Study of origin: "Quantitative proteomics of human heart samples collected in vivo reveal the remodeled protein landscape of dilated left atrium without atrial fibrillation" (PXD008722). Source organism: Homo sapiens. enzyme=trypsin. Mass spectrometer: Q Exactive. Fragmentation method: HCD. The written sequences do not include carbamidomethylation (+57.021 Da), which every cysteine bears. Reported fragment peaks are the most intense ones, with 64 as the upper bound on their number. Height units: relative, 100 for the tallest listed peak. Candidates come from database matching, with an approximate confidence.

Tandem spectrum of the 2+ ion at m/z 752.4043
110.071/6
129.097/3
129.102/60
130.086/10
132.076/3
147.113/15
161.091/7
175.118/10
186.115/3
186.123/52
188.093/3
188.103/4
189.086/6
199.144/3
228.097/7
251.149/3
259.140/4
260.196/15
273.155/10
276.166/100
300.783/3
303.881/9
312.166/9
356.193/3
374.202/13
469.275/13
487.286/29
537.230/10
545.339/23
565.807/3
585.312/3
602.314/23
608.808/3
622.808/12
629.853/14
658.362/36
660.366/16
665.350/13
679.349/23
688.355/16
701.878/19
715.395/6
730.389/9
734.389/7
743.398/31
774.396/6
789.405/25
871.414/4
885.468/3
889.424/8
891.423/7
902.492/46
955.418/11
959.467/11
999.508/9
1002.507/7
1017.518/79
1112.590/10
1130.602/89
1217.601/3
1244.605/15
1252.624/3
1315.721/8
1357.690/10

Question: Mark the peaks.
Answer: 129.102 = y1-H2O; 130.086 = y1-NH3; 147.113 = y1; 161.091 = a2; 186.123 = internal GK; 189.086 = b2; 228.097 = b3-H2O; 260.196 = y2; 273.155 = internal SGK; 356.193 = b4-H2O; 374.202 = b4; 469.275 = b5-H2O; 487.286 = b5; 545.339 = y4; 565.807 = y9++; 602.314 = b6; 622.808 = b11++; 629.853 = y10++; 658.362 = y11++; 660.366 = y5; 679.349 = b12++; 701.878 = y12++; 715.395 = b7; 743.398 = parent-H2O++; 789.405 = y6; 885.468 = y7-NH3; 902.492 = y7; 959.467 = b9; 999.508 = y8-H2O; 1017.518 = y8; 1112.590 = y9-H2O; 1130.602 = y9; 1244.605 = b11; 1315.721 = y11; 1357.690 = b12

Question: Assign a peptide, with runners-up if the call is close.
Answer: TSGKLDIEDREIK 0.99